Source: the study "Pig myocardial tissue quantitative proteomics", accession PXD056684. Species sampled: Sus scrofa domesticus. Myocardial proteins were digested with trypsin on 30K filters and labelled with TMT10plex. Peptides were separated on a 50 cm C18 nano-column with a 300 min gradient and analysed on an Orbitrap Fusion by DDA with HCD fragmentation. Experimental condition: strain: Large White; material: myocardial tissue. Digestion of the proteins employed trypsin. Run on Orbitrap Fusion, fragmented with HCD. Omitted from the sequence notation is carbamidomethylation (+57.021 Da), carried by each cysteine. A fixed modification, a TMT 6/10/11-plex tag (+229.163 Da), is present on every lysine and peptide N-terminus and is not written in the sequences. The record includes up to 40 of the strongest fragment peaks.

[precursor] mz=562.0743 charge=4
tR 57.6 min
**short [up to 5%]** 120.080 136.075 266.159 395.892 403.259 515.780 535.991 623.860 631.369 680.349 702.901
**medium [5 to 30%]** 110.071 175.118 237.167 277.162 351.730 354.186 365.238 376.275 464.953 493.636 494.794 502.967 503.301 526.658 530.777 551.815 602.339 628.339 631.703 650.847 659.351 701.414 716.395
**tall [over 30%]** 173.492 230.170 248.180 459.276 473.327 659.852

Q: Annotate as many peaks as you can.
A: y1+ +K at 376.275, y2+ +P at 473.327, y2++ at 237.167, y5+ +GGN at 701.414, b5++ at 459.276, b6++ +A at 494.794, b7++ +N at 551.815, b8++ +T at 602.339, b9++ +D at 659.852, b10++ +L at 716.395, b9-H2O++ at 650.847, whole tag at 230.170

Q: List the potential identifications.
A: KGASDANTDLIGGNPK, 99%

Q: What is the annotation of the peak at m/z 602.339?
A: The peak at m/z 602.339 is b8++: the first 8 residues (KGASDANT), charge 2+.

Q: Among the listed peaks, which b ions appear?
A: b5, b6, b7, b8, b9 and b10.